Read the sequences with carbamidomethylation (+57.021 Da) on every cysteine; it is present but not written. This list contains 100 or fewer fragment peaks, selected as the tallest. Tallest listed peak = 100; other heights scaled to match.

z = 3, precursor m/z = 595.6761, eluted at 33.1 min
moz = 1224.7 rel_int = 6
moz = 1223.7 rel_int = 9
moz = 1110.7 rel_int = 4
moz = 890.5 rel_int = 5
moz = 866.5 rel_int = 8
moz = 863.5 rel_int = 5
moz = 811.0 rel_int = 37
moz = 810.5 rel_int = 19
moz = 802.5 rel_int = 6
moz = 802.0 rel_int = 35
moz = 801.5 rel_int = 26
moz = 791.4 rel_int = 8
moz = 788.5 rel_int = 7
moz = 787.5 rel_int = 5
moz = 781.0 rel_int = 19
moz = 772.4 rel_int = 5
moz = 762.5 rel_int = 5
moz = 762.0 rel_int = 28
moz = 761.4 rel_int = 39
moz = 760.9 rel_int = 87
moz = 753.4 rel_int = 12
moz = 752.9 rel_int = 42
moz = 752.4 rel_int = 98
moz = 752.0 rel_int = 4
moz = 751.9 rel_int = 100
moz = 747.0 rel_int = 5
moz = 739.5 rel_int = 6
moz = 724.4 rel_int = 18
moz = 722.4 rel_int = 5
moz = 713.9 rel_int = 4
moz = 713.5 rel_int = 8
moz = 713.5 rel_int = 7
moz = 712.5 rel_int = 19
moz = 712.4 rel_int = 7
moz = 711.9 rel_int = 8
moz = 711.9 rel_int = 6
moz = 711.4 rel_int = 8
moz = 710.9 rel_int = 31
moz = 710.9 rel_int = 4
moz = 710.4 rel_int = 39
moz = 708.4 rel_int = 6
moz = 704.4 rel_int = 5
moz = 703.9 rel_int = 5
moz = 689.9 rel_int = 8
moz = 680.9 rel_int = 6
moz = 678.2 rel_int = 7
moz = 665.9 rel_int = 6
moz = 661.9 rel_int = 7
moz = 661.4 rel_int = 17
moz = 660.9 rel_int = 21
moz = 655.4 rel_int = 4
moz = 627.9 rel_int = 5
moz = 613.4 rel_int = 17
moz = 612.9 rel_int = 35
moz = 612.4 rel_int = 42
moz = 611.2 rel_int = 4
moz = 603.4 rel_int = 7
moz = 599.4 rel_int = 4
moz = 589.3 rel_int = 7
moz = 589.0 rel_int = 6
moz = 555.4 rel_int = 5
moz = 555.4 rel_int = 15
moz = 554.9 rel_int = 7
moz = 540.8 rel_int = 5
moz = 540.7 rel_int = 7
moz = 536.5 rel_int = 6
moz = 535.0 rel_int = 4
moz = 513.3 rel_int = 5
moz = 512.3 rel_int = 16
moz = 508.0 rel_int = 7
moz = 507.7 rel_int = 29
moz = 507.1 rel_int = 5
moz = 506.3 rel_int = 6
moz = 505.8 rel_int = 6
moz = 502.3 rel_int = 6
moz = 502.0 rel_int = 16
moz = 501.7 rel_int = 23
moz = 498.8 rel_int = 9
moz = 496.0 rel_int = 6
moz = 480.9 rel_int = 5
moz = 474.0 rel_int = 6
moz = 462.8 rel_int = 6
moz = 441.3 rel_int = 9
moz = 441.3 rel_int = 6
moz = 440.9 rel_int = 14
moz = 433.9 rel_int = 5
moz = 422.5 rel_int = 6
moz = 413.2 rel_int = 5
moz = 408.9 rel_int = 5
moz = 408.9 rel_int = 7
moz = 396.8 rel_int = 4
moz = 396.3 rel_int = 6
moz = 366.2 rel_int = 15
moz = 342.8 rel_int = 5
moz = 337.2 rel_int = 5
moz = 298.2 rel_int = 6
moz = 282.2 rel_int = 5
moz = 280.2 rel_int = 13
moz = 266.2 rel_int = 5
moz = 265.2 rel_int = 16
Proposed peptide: TKKIQLPAEVDPVTVF (prob. 0.99)
Modified residues: none; Formula: C83H137N19O24; Monoisotopic mass: 1784.0084 Da; Share of listed intensity explained: 34%; Backbone bonds with an ion: 8 of 15; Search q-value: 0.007; Source protein: Heat shock protein beta-8 (HSPB8, Q9UJY1); Residues: 140-155; Taxon: Homo sapiens; Precursor neutral mass: 1784.006 Da
Explained peaks:
b14-H2O++ 751.9
b14++ 760.9
b11++ 612.4
b13++ 710.4
b14+++ 507.7
b15-H2O++ 801.5
b12++ 660.9
b6 712.5
b15++ 810.5
y2 265.2
y3 366.2
b8++ 440.9
b11 1223.7
b6 isotope 713.5
b11 isotope 1224.7
b5 599.4

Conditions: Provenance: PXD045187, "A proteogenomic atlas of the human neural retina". This one is from Homo sapiens. Sample details: material: neural retina; clinical group: healthy (no visual impairment). Protease used: chymotrypsin. Tandem mass spectra were obtained on timsTOF Pro 2. MS2 resolution: low (0.5 m/z tolerance).